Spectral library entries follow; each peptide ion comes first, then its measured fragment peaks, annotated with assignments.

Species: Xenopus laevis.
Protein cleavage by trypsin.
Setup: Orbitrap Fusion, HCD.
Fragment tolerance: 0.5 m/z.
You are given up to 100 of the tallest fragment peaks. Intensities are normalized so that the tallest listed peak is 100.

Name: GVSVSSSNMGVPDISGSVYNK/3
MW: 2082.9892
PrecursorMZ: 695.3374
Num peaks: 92
120.26 23
129.06 100 a2 or y1-18
130.06 26
136.03 26 immonium Y
157.15 20 b2
173.05 20
213.14 35
214.06 12
226.10 16 b3-18
244.09 12 b3
272.12 17
298.37 12
314.09 10
325.14 10 b4-18
331.23 12
348.36 16
371.10 13
395.03 15
401.49 11
424.13 15 y3
428.14 11
454.37 16
485.86 13
489.73 21
523.28 14 y4
540.09 24 y10(2+)
540.86 17
551.27 15
553.45 12
558.17 16
601.33 25
667.28 23 y6
668.44 21
702.69 14
711.31 13
754.41 32 y7
755.49 15 y7 isotope
770.26 18
788.16 13
833.20 19
849.27 16 b9
850.54 13
852.61 13
860.28 14
867.42 17 y8
905.43 15
978.55 23
979.44 15
980.35 12
982.47 21 y9
988.44 15 b11-17
1079.51 41 y10
1080.50 24 y10 isotope
1081.50 18
1084.82 11
1086.60 10
1098.36 12
1112.47 8
1113.47 7
1120.72 9
1126.66 6
1142.53 8
1147.38 7
1209.46 6
1215.24 4
1226.55 17
1227.58 9
1244.30 6
1255.60 4
1302.83 2
1322.79 2
1323.62 2
1335.42 2
1368.53 2
1370.03 4
1400.67 2
1409.30 2
1416.73 3
1433.86 2
1449.65 2
1480.84 2 y14
1519.79 2
1532.87 2
1535.41 3
1544.82 2
1556.57 1
1583.08 2
1600.84 2
1724.76 1
1772.82 3
1773.92 2
1859.63 2
ID confidence: 99%